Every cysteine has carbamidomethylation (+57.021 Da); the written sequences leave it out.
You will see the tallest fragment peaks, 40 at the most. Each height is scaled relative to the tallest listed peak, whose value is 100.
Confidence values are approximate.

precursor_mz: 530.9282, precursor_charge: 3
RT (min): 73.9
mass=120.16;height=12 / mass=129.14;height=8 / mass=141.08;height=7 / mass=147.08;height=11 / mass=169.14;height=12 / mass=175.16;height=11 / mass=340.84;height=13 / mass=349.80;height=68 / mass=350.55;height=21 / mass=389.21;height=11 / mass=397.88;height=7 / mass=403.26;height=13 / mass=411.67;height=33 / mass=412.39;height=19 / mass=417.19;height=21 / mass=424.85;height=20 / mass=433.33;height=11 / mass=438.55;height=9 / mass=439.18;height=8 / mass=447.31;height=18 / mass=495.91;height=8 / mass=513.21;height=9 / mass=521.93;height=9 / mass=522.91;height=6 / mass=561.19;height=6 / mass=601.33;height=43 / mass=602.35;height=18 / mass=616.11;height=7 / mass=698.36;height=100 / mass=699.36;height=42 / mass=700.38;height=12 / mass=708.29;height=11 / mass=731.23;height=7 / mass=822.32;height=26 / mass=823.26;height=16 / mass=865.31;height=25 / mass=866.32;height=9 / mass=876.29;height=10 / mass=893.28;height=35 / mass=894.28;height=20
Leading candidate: CERDFNAPALLER (secure, 99%)
Monoisotopic mass: 1589.7620 Da; Explained intensity: 71%; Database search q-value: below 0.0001; Protein: Flt3-interacting zinc finger protein 1 (Fiz1, Q9WTJ4); Measured neutral mass: 1589.763 Da
Peaks accounted for:
mz,ion
175.16,y1
417.19,y3
601.33,y5
698.36,y6
349.80,y6²⁺
561.19,b4
708.29,b5
822.32,b6
411.67,b6²⁺
893.28,b7
447.31,b7²⁺
495.91,b8²⁺
513.21,y4-NH3
340.84,y6-H2O²⁺
433.33,y8-H2O²⁺
876.29,b7-NH3
120.16,immonium F
602.35,y5+i
699.36,y6+i
823.26,b6+i
894.28,b7+i

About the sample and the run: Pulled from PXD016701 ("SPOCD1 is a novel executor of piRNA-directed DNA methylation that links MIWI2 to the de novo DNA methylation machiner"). The sample was taken from Mus musculus. Conditions of this sample: material: foetal testis; time: embryonic day 16.5; genotype: wild type; treatment: benzonase; extract: anti-HA immunoprecipitation. Protein digestion was performed with trypsin. Mass spectrometer: Orbitrap Fusion Lumos. Fragmentation method: HCD. Fragment masses are of low resolution, good to about 0.5 m/z.